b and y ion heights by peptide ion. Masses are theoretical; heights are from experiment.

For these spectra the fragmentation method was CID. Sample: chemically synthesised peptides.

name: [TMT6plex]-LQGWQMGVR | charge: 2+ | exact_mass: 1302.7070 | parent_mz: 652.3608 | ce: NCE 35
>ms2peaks
331.209(5.0) <y3>
343.254(57.0) <b1>
462.249(13.0) <y4>
471.313(41.0) <b2>
528.334(24.0) <b3>
590.308(12.0) <y5>
714.414(35.0) <b4>
776.387(16.0) <y6>
833.409(69.0) <y7>
842.472(72.0) <b5>
961.467(100.0) <y8>
973.513(36.0) <b6>
1030.534(46.0) <b7>
1129.603(43.0) <b8>

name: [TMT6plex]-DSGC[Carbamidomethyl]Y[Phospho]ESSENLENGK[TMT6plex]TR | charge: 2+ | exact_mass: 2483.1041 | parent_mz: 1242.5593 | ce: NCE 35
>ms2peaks
345.197(3.0) <b1>
432.229(3.0) <b2>
489.251(2.0) <b3>
633.424(2.0) <y3>
649.281(3.0) <b4>
688.870(1.0) <y10 2+>
690.446(8.0) <y4>
804.489(27.0) <y5>
892.311(2.0) <b5>
918.422(1.0) <y13 2+>
933.531(10.0) <y6>
998.438(2.0) <y14 2+>
1021.354(82.0) <b6>
1026.948(4.0) <y15 2+>
1046.616(8.0) <y7>
1070.464(100.0) <y16 2+>
1108.386(4.0) <b7>
1155.504(15.0) <b16 2+>
1160.658(29.0) <y8>
1195.418(28.0) <b8>
1289.701(9.0) <y9>
1324.460(8.0) <b9>
1376.733(7.0) <y10>
1438.503(4.0) <b10>
1463.765(14.0) <y11>
1551.587(4.0) <b11>
1592.808(2.0) <y12>
1680.630(10.0) <b12>
1794.673(3.0) <b13>
1835.837(1.0) <y13>

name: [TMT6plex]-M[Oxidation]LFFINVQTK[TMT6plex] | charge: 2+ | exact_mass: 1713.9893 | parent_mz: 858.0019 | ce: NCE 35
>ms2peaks
376.276(41.0) <y1>
377.206(28.0) <b1>
477.323(43.0) <y2>
490.290(19.0) <b2>
605.382(55.0) <y3>
637.358(30.0) <b3>
704.450(27.0) <y4>
784.427(36.0) <b4>
818.493(100.0) <y5>
897.511(27.0) <b5>
931.577(57.0) <y6>
1011.553(15.0) <b6>
1078.646(66.0) <y7>
1110.622(18.0) <b7>
1225.714(47.0) <y8>
1238.681(15.0) <b8>
1338.798(35.0) <y9>
1339.728(47.0) <b9>

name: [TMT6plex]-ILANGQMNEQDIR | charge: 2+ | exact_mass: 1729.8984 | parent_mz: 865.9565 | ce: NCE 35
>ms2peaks
288.203(50.0) <y2>
343.254(23.0) <b1>
403.230(2.0) <y3>
456.338(22.0) <b2>
527.375(18.0) <b3>
531.289(19.0) <y4>
602.772(4.0) <y10 2+>
641.418(20.0) <b4>
660.331(45.0) <y5>
694.833(10.0) <y12 2+>
698.440(6.0) <b5>
774.374(5.0) <y6>
826.498(24.0) <b6>
905.415(10.0) <y7>
957.539(12.0) <b7>
1033.473(3.0) <y8>
1071.582(31.0) <b8>
1090.495(11.0) <y9>
1200.624(28.0) <b9>
1204.537(25.0) <y10>
1275.575(26.0) <y11>
1328.683(5.0) <b10>
1388.659(39.0) <y12>
1443.710(100.0) <b11>
1556.794(16.0) <b12>

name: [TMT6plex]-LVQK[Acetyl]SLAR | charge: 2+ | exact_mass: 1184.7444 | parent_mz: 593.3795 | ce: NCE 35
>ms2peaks
175.119(10.0) <y1>
246.156(3.0) <y2>
343.254(49.0) <b1>
359.240(3.0) <y3>
370.747(26.0) <b4 2+>
414.263(17.0) <b5 2+>
442.323(37.0) <b2>
446.272(12.0) <y4>
470.805(2.0) <b6 2+>
506.324(2.0) <b7 2+>
570.381(39.0) <b3>
616.378(19.0) <y5>
740.487(29.0) <b4>
744.436(48.0) <y6>
827.519(34.0) <b5>
843.505(100.0) <y7>
940.603(32.0) <b6>
1011.640(45.0) <b7>

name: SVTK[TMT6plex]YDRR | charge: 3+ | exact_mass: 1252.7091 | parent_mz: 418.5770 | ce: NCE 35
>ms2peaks
166.114(100.0) <y2 2+>
175.119(22.0) <y1>
187.108(9.0) <b2>
223.627(2.0) <y3 2+>
288.155(3.0) <b3>
305.159(3.0) <y4 2+>
323.210(5.0) <b4 2+>
331.220(7.0) <y2>
404.742(6.0) <b5 2+>
446.247(3.0) <y3>
462.255(2.0) <b6 2+>
483.788(6.0) <y5 2+>
534.312(38.0) <y6 2+>
540.306(22.0) <b7 2+>
583.846(1.0) <y7 2+>
609.310(3.0) <y4>
645.413(2.0) <b4>
923.504(42.0) <b6>

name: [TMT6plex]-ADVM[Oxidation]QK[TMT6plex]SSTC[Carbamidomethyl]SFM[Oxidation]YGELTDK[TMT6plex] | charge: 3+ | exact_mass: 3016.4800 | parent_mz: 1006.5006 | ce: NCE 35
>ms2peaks
376.276(66.7) <y1>
416.234(22.2) <b2>
491.303(16.7) <y2>
515.303(5.6) <b3>
574.331(5.6) <b6 2+>
592.350(22.2) <y3>
661.363(11.1) <b8 2+>
705.434(33.3) <y4>
711.887(11.1) <b9 2+>
790.397(5.6) <b5>
791.902(11.1) <b10 2+>
834.477(16.7) <y5>
835.418(22.2) <b11 2+>
891.498(44.4) <y6>
892.408(16.7) <y13 2+>
908.952(38.9) <b12 2+>
935.924(11.1) <y14 2+>
982.470(22.2) <b13 2+>
1054.562(27.8) <y7>
1064.002(27.8) <b14 2+>
1092.512(22.2) <b15 2+>
1114.553(11.1) <y15 2+>
1157.034(22.2) <b16 2+>
1201.597(11.1) <y8>
1213.576(22.2) <b17 2+>
1264.100(11.1) <b18 2+>
1301.634(16.7) <y18 2+>
1321.719(100.0) <b8>
1359.147(16.7) <y19 2+>
1422.766(11.1) <b9>
1435.698(11.1) <y10>

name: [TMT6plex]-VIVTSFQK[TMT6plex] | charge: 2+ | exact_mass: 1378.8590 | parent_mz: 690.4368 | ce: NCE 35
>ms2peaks
329.239(76.0) <b1>
376.276(28.0) <y1>
442.323(76.0) <b2>
504.334(24.0) <y2>
541.391(71.0) <b3>
642.439(31.0) <b4>
651.403(27.0) <y3>
729.471(16.0) <b5>
738.435(45.0) <y4>
839.482(87.0) <y5>
876.539(8.0) <b6>
938.551(70.0) <y6>
1004.598(18.0) <b7>
1051.635(100.0) <y7>

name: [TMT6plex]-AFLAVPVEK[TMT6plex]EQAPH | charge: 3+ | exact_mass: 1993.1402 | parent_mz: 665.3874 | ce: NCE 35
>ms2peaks
253.130(9.0) <y2>
301.207(1.0) <b1>
324.167(1.0) <y3>
448.276(2.0) <b2>
452.225(2.0) <y4>
469.766(3.0) <y6 2+>
534.288(2.0) <y7 2+>
561.360(4.0) <b3>
581.268(5.0) <y5>
632.397(24.0) <b4>
707.447(6.0) <b9 2+>
717.401(1.0) <y11 2+>
731.465(22.0) <b5>
771.968(8.0) <b10 2+>
773.943(1.0) <y12 2+>
835.998(35.0) <b11 2+>
847.477(1.0) <y13 2+>
871.516(100.0) <b12 2+>
920.043(6.0) <b13 2+>
927.586(1.0) <b7>
938.526(1.0) <y6>
1056.629(1.0) <b8>
1067.568(1.0) <y7>
1263.689(2.0) <y9>

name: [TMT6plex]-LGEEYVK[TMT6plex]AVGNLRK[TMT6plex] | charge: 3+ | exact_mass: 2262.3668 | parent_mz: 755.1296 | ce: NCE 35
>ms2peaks
323.234(1.0) <y3 2+>
343.254(12.0) <b1>
376.276(29.0) <y1>
380.256(2.0) <y4 2+>
400.276(5.0) <b2>
408.766(2.0) <y5 2+>
458.301(2.0) <y6 2+>
493.819(4.0) <y7 2+>
529.318(18.0) <b3>
532.377(3.0) <y2>
639.379(26.0) <b7 2+>
645.461(4.0) <y3>
658.361(19.0) <b4>
672.448(11.0) <y8 2+>
674.897(18.0) <b8 2+>
721.982(35.0) <y9 2+>
724.432(35.0) <b9 2+>
759.504(2.0) <y4>
803.514(44.0) <y10 2+>
809.964(14.0) <b11 2+>
816.525(17.0) <y5>
821.424(12.0) <b5>
866.506(12.0) <b12 2+>
868.035(50.0) <y11 2+>
915.594(14.0) <y6>
920.493(9.0) <b6>
932.556(8.0) <y12 2+>
944.556(39.0) <b13 2+>
961.067(100.0) <y13 2+>
986.631(13.0) <y7>
1277.751(3.0) <b7>
1343.889(4.0) <y8>
1348.788(2.0) <b8>
1447.856(4.0) <b9>
1732.005(1.0) <b12>

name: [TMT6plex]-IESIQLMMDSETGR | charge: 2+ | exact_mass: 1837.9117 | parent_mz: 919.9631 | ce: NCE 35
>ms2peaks
333.188(15.0) <y3>
343.254(13.0) <b1>
462.231(3.0) <y4>
472.297(31.0) <b2>
549.263(100.0) <y5>
559.329(23.0) <b3>
664.290(11.0) <y6>
672.413(21.0) <b4>
748.840(1.0) <y13 2+>
795.330(16.0) <y7>
800.472(54.0) <b5>
913.556(4.0) <b6>
926.371(12.0) <y8>
1039.455(19.0) <y9>
1044.596(28.0) <b7>
1167.513(24.0) <y10>
1175.637(12.0) <b8>
1280.597(13.0) <y11>
1290.663(92.0) <b9>
1367.629(31.0) <y12>
1377.696(3.0) <b10>
1496.672(35.0) <y13>
1506.738(11.0) <b11>
1607.786(2.0) <b12>
1664.807(6.0) <b13>

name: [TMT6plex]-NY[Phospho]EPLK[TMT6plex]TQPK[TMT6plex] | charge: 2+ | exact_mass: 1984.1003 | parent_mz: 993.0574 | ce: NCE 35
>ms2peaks
344.213(8.0) <b1>
376.276(14.0) <y1>
473.328(100.0) <y2>
530.350(3.0) <y5 2+>
587.243(15.0) <b2>
601.387(15.0) <y3>
635.418(9.0) <y7 2+>
642.344(2.0) <b6 2+>
699.940(2.0) <y8 2+>
702.435(38.0) <y4>
716.285(50.0) <b3>
756.897(10.0) <b8 2+>
805.423(4.0) <b9 2+>
813.338(6.0) <b4>
821.455(9.0) <y9 2+>
926.422(37.0) <b5>
1059.693(37.0) <y5>
1172.777(3.0) <y6>
1269.829(65.0) <y7>
1283.680(35.0) <b6>
1384.728(2.0) <b7>
1398.872(10.0) <y8>
1512.786(49.0) <b8>
1609.839(1.0) <b9>
1641.902(2.0) <y9>